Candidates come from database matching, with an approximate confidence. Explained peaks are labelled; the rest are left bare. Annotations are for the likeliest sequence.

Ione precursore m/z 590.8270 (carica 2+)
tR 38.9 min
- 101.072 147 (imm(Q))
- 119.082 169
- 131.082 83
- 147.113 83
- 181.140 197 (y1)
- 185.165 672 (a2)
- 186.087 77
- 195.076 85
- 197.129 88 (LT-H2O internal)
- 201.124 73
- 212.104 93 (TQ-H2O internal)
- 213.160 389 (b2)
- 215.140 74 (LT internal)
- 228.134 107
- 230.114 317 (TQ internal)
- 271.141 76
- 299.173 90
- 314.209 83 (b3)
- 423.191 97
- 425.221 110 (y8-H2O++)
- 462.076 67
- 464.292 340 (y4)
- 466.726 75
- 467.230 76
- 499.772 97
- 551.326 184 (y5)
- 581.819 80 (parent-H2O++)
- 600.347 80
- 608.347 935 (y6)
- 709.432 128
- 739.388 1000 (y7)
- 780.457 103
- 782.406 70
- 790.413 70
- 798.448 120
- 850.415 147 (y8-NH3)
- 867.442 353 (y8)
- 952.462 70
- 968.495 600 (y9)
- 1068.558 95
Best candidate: VLTQMGSPSVR[Label:13C(6)], probability 0.99
Molecular formula: C43[13C]6H87N15O16S; Bonds covered: 7 of 10; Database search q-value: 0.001; Source protein: Mothers against decapentaplegic homolog 2 (SMAD2, Q15796); Position in protein: 452-462; Species: Homo sapiens; Order taken from the database: V1-L2, P8-V10

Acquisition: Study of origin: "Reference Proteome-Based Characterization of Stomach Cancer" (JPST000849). Species of origin: Homo sapiens. Experimental condition: strain: MKN-74; material: cells; health: stomach cancer; fraction: fraction 7. Protease: trypsin. Peptides were fragmented with HCD and the spectra were recorded on Q Exactive.